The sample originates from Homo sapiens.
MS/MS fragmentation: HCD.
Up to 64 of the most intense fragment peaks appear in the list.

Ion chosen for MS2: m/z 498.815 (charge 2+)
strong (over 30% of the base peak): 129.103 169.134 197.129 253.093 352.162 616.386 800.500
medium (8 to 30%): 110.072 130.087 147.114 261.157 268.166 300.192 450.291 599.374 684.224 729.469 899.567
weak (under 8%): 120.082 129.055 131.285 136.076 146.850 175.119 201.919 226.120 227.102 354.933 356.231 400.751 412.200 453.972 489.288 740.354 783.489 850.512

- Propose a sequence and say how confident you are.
  #1 PVAIKQVNK (confidence 99%)

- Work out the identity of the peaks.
  800.500  y7
169.134  a2
197.129  b2
129.103  y1-H2O
616.386  y5
268.166  b3
899.567  y8
261.157  y2
147.114  y1
729.469  y6
450.291  y8++
130.087  y1-NH3
850.512  b8
356.231  KQV internal
400.751  y7++